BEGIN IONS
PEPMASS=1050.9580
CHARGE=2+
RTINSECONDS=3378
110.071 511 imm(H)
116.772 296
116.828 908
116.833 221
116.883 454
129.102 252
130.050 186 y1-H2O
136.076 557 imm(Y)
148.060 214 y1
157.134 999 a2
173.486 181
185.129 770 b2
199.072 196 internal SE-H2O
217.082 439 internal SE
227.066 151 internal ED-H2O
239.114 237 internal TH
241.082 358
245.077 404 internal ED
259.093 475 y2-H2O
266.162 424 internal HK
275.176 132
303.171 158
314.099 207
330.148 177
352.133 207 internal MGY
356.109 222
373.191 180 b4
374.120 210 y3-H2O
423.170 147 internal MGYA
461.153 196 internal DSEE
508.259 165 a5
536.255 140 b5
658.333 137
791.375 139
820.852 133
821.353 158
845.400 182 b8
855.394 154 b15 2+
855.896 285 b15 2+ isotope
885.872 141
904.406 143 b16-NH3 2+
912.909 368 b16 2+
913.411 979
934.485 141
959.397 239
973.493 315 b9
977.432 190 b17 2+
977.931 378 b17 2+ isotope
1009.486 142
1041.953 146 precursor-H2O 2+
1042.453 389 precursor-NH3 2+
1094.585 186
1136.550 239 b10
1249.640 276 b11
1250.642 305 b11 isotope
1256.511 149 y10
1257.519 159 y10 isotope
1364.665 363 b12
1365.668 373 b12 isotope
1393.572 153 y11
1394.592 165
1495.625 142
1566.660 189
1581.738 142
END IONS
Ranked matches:
1) ALMGYATHKYLDSEEDEE - 0.99
PTMs: none
Mass error: +1.0 ppm
Cleavages seen: 12 of 17
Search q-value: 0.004
From protein: Interferon alpha-inducible protein 6 (IFI6, P09912)
Position in protein: 113-130
Taxon: Homo sapiens
Neutral mass: 2099.901 Da

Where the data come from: The biological source of the sample is Homo sapiens. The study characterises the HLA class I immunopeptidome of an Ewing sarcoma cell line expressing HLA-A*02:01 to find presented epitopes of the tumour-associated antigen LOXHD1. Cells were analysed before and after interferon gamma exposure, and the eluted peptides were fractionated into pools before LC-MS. Experimental condition: run type: fraction series; strain: SK-N-MC expressing HLA-A*02:01; material: cells; health: Ewing sarcoma; treatment: interferon gamma; dose: 100 IU/mL; time: 24 h; extract: HLA class I peptides (bb7.2 immunoprecipitation); fraction: 9. No enzymatic digestion preceded the measurement of these peptides. Mass spectrometer Orbitrap Fusion, fragmentation HCD.